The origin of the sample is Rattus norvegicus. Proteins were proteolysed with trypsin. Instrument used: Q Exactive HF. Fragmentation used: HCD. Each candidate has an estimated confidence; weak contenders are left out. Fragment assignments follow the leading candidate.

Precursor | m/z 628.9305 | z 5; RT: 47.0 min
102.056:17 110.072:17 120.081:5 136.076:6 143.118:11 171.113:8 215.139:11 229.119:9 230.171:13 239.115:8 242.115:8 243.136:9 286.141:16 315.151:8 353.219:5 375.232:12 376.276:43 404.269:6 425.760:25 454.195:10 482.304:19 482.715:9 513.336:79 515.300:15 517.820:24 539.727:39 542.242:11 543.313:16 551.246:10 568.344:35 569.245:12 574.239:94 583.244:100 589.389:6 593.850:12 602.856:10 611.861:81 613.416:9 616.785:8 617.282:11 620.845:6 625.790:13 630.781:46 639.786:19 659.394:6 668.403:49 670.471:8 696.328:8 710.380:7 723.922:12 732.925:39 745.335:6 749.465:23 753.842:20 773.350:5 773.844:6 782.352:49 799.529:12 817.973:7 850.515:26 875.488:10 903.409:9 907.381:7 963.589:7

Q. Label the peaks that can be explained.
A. 583.24 -> b8^2+, 574.24 -> b8-18^2+, 611.86 -> y9^2+, 513.34 -> y2, 668.40 -> y10^2+, 782.35 -> b12^2+, 630.78 -> b9-18^2+, 376.28 -> y1, 732.93 -> y11^2+, 539.73 -> b7^2+, 568.34 -> y8^2+, 850.52 -> y5, 425.76 -> y5^2+, 517.82 -> y7^2+, 749.47 -> y4, 753.84 -> b11^2+, 639.79 -> b9^2+, 482.30 -> y6^2+, 110.07 -> imm H, 102.06 -> imm E, 286.14 -> internal LDG, 230.17 -> whole tag, 723.92 -> y11-18^2+, 375.23 -> y4^2+, 215.14 -> internal IT, 143.12 -> internal GL-28, 454.20 -> b5^2+, 875.49 -> y14^2+, 602.86 -> y9-18^2+, 229.12 -> internal LD, 243.14 -> internal LE, 903.41 -> b14^2+, 696.33 -> b10^2+, 171.11 -> internal GL, 239.12 -> internal TH, 315.15 -> b3^2+, 963.59 -> y6, 907.38 -> b5, 817.97 -> y13^2+, 136.08 -> imm Y, 745.34 -> b11-17^2+, 773.84 -> b12-17^2+, 659.39 -> y16^3+, 773.35 -> b12-18^2+

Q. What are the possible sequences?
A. [TMT6plex]-M[Oxidation]HDYDGNSLLDGLELSTAITHVHK[TMT6plex]
Probability correct: 99%

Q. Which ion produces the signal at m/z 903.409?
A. m/z 903.409 is due to b14^2+, that is, the first 14 residues (MHDYDGNSLLDGLE), charge 2+.

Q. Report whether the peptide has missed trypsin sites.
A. No missed cleavages.